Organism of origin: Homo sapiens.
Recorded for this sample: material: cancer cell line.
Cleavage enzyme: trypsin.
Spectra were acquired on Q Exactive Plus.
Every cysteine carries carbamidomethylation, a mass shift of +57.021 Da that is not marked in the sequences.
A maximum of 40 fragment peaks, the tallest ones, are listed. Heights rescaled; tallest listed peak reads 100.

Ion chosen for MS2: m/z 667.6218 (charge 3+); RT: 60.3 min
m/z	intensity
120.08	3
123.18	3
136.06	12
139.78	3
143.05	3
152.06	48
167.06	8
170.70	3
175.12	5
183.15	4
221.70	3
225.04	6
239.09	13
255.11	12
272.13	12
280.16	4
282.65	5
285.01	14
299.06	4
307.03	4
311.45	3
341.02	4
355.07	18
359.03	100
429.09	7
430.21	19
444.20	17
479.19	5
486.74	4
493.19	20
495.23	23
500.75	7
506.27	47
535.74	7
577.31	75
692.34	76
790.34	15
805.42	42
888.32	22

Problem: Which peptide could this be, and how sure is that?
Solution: DRPGS(+79.97)PES(+79.97)PLLDAPFSR 0.99

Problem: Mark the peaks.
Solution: Imm-F (120.08), y1 (175.12), b2-NH3 (255.11), b2 (272.13), b9-H3PO4^2 (493.19), b5-H3PO4 (495.23), y4 (506.27), y5 (577.31), y6 (692.34), y7 (805.42), b8-H3PO4 (888.32)